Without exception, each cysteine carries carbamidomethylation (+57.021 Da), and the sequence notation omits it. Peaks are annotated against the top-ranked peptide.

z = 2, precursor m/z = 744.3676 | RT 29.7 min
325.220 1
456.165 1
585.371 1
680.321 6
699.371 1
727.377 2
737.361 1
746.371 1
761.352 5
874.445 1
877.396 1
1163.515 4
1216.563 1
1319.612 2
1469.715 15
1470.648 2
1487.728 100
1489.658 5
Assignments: [(761.352, "y(6)"), (874.445, "y(7)"), (1163.515, "y(9)"), (680.321, "y(11)^2"), (325.220, "b(3)"), (727.377, "b(6)"), (1216.563, "b(10)"), (1487.728, "precursor")]
Call: KPVCEITCEVPR
ID confidence: fairly confident
Alternative assignments: nothing close
Modified residues: only the fixed ones
Calculated monoisotopic mass: 1486.7272 Da
Mass error: -4.4 ppm
Explained intensity: 80%
Bond coverage: 5 of 11
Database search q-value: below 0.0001
Measured neutral mass: 1486.721 Da
Residues whose order the peaks leave open: P2-V3, C4-E5, T7-V10, P11-R12

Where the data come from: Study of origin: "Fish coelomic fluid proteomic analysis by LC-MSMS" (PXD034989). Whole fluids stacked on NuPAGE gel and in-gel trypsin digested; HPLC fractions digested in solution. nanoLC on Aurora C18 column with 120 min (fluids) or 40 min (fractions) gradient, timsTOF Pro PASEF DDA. enzyme=trypsin. These spectra were measured on timsTOF Pro.